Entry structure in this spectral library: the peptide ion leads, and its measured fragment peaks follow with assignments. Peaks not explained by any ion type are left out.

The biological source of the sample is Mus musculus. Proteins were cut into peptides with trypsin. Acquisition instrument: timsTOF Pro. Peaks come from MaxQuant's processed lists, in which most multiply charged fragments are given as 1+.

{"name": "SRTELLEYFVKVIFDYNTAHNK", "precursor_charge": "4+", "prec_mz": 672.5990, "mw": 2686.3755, "x": [283.143, 341.256, 398.211, 424.202, 426.168, 469.252, 553.273, 555.251, 587.313, 667.318, 684.342, 700.398, 812.415, 829.438, 847.402, 863.482, 962.423, 992.500, 1238.638, 1447.801, 1449.741, 1465.807, 1578.888, 1840.980, 1858.949, 1970.948, 2687.378], "int": [6, 4, 6, 13, 7, 18, 8, 5, 45, 15, 24, 37, 9, 49, 4, 8, 7, 28, 14, 6, 31, 32, 20, 57, 11, 5, 100], "ion": ["y(7)^3+", "int. KVI", "y(3)", "y(7)^2+", "int. FDY", "y(4)", "y(5)-NH3", "y(9)^2+", "b(5)", "y(6)-NH3", "y(6)", "b(6)", "b(7)-NH3", "b(7)", "y(7)", "b(14)^2+", "y(8)", "b(8)", "b(10)", "b(12)-H2O", "y(12)", "b(12)", "b(13)", "b(15)", "y(15)", "y(16)-NH3", "precursor"]}
P(correct): 0.99

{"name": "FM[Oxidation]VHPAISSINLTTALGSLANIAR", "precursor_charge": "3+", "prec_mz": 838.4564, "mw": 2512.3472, "x": [228.136, 473.282, 531.233, 657.403, 744.435, 800.407, 801.455, 812.412, 876.460, 899.439, 914.540, 968.466, 985.580, 986.474, 1071.566, 1081.555, 1086.625, 1099.555, 1187.670, 1213.601, 1298.692, 1309.660, 1326.683, 1409.720, 1427.732, 1510.770, 1528.772, 1581.805, 1694.887, 1712.906, 1769.926, 1838.949, 1856.963, 2513.340], "int": [3, 8, 3, 11, 33, 3, 100, 4, 3, 3, 34, 3, 16, 5, 3, 7, 10, 11, 7, 41, 3, 4, 30, 13, 21, 30, 3, 38, 5, 7, 7, 4, 4, 5], "ion": ["int. IN", "y(4)", "b(4)", "y(6)", "y(7)", "b(15)^2+", "y(8)", "b(7)", "b(17)-H2O^2+", "b(8)", "y(9)", "b(9)-H2O", "y(10)", "b(9)", "a(10)", "b(10)-H2O", "y(11)", "b(10)", "y(12)", "b(11)", "a(12)", "b(12)-NH3", "b(12)", "b(13)-H2O", "b(13)", "b(14)-H2O", "b(14)", "b(15)-H2O", "b(16)-H2O", "b(16)", "b(17)", "b(18)-H2O", "b(18)", "precursor"]}
P(correct): 0.99

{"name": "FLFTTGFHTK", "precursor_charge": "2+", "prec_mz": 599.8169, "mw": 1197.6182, "x": [233.164, 261.159, 367.207, 385.218, 386.180, 408.227, 443.202, 509.274, 571.298, 589.308, 672.344, 690.355, 773.392, 791.402, 920.459, 938.470, 1033.535, 1051.555], "int": [14, 11, 4, 12, 1, 2, 7, 1, 5, 23, 9, 41, 11, 77, 29, 100, 5, 8], "ion": ["a(2)", "b(2)", "y(3)-H2O", "y(3)", "int. FHT", "b(3)", "int. TGFH", "b(4)", "y(5)-H2O", "y(5)", "y(6)-H2O", "y(6)", "y(7)-H2O", "y(7)", "y(8)-H2O", "y(8)", "y(9)-H2O", "y(9)"]}
P(correct): 0.99

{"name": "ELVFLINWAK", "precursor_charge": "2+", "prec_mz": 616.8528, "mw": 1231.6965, "x": [215.140, 243.135, 316.183, 341.216, 372.165, 404.225, 414.212, 495.796, 518.271, 584.341, 631.354, 744.439, 891.506, 990.575], "int": [7, 8, 4, 7, 4, 6, 4, 6, 35, 5, 48, 63, 100, 45], "ion": ["a(2)", "b(2)", "y(5)^2+", "int. LIN", "int. NWA", "y(3)", "int. INW", "y(8)^2+", "y(4)", "b(5)-H2O", "y(5)", "y(6)", "y(7)", "y(8)"]}
P(correct): 0.99